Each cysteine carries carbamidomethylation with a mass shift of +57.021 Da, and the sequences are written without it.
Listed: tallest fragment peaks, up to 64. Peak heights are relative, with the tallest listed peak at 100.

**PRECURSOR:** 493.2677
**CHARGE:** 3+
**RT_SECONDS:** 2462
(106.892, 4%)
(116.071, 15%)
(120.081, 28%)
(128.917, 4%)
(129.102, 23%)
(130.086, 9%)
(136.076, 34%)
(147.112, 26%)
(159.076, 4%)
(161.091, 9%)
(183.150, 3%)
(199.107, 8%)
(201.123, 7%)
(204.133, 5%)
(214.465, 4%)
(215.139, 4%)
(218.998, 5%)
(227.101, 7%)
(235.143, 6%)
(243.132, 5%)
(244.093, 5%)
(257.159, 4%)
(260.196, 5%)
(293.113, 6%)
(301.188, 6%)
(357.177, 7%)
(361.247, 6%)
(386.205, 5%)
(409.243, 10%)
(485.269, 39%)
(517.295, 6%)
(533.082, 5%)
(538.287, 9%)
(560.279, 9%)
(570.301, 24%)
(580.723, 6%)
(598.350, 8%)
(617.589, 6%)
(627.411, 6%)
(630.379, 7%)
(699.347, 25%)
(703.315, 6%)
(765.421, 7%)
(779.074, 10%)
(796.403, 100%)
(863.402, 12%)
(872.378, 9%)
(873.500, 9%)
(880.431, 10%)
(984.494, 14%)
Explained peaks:
mz,ion
120.081,b2-H2O^2+
129.102,y1-H2O
130.086,y1-NH3
136.076,Y immonium
147.112,y1
257.159,b2
357.177,int. QEV
386.205,b3
409.243,y3
485.269,b4
538.287,y4
598.350,b5
765.421,y6
863.402,y7-NH3
880.431,y7
Ranked matches:
* KQEVLDNLEYVK (confident)
Modifications: none
Mass error: -0.8 ppm
Bond coverage: 8 of 11
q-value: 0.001
Source protein: Uncharacterized protein (GSPATT00034967001, A0C3X1)
Residues: 56-67
Species: Paramecium tetraurelia
Observed mass: 1476.781 Da
Residues the ladder does not order: K1-Q2, N7-L8, Y10-V11

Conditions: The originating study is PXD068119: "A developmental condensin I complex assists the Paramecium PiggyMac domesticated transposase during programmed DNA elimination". Sample species: Paramecium tetraurelia. The protease here was trypsin. Instrument = timsTOF Pro 2.